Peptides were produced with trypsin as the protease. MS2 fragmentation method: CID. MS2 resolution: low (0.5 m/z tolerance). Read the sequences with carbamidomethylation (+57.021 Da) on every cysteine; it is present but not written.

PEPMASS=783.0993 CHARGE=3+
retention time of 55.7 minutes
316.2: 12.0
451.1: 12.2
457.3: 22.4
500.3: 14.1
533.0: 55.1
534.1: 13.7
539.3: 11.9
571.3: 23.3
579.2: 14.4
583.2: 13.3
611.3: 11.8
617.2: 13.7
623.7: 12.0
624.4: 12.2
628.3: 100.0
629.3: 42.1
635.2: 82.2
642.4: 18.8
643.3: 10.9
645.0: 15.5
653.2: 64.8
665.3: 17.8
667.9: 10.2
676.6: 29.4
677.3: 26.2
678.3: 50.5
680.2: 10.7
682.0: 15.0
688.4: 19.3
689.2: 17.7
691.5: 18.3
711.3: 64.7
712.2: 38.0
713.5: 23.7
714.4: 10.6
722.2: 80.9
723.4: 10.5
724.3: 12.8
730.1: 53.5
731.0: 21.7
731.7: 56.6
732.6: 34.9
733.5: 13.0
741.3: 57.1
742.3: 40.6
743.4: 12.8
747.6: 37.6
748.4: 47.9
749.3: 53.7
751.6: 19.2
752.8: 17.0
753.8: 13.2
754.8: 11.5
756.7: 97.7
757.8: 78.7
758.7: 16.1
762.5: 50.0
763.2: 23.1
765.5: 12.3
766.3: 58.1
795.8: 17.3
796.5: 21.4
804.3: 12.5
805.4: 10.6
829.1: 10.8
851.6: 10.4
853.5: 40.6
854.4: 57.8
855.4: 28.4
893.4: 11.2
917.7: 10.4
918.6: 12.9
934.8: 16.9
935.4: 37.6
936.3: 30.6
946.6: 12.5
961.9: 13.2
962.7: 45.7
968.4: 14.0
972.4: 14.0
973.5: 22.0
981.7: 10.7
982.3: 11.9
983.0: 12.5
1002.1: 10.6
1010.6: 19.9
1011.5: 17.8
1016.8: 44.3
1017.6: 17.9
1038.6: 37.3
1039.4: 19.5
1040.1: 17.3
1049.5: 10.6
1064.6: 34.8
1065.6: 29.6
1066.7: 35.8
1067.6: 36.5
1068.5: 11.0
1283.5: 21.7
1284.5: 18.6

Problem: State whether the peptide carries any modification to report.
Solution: No reportable modification.

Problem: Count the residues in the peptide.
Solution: Residue count: 21.

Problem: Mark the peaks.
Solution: 316.2 b3+ | 457.3 y4+ | 533.0 y10++ | 571.3 y5+ | 628.3 y6+ | 629.3 y6+ M+1 | 642.4 b5+ or b11++ | 678.3 y18+++ | 688.4 y13++ | 711.3 y19+++ | 731.7 y14++ | 741.3 y7+ | 747.6 b13++ | 853.5 y16++ | 854.4 y8+ | 855.4 y8+ M+1 | 935.4 y17++ | 972.4 b8+ | 1016.8 y18++ | 1064.6 y10+ | 1065.6 y10+ M+1 | 1283.5 b11+ | 1284.5 b11+ M+1

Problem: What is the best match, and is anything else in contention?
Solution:
- SEVYYDKSPLTPILLGNPGRK (90%)

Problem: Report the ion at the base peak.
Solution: For m/z 628.3, the assignment is y6+: the last 6 residues (GNPGRK), charge 1+.

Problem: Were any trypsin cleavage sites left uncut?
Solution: Count: 2. Location: after K7 and R20.

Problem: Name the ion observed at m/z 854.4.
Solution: The annotation at m/z 854.4 is y8+, which stands for the last 8 residues (LLGNPGRK), charge 1+.